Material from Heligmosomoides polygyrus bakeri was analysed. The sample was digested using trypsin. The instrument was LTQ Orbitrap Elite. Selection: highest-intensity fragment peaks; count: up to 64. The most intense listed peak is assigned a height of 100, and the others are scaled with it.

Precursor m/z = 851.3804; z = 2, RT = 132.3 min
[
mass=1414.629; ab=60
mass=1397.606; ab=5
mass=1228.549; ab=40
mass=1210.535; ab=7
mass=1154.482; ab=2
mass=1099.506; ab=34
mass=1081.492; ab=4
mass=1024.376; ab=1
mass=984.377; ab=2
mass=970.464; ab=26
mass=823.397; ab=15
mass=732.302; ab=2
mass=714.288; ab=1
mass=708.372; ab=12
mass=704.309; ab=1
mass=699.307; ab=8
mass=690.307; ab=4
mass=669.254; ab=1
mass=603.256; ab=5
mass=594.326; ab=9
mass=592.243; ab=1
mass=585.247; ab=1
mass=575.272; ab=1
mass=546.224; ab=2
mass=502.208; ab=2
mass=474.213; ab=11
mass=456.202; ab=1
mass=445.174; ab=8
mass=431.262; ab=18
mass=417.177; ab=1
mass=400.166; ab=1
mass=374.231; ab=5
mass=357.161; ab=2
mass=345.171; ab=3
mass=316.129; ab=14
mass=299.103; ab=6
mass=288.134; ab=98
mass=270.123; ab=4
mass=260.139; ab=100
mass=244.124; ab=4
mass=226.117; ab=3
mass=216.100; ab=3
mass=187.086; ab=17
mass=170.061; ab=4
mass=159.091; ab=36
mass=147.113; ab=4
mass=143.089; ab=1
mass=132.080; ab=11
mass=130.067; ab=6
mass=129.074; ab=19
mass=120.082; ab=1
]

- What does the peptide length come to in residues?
  The peptide is 13 residues long.

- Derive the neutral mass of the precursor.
  That works out to 1700.746 Da: (m/z − 1.00728) × 2.

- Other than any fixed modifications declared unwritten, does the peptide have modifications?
  None.

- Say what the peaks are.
  y1 (147.113); y4 (431.262); y5 (594.326); y6 (708.372); y7 (823.397); y8 (970.464); y9 (1099.506); y10 (1228.549); y11 (1414.629); b2 (288.134); b3 (474.213); b4 (603.256); b5 (732.302); y9-18 (1081.492); y10-18 (1210.535); y11-17 (1397.606); y11-17^2 (699.307); b2-18 (270.123); b3-18 (456.202); b4-18 (585.247); b5-18 (714.288); a2 (260.139); a5 (704.309); int(WE) (316.129); int(WEE) (445.174); int(WWE) (502.208); int(WEEF) (592.243); imm(F) (120.082); imm(W) (159.091)

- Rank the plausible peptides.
    TWWEEFDNYGLNK - confident

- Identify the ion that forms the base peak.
  m/z 260.139 is assigned as a2, that is, the first 2 residues (TW), charge 1+, minus CO.

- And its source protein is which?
  Venom allergen/ancylostoma secreted protein-like 7 isoform 1 (G4XWX4), residues 131 to 143; number of other genes with the same peptide: 1.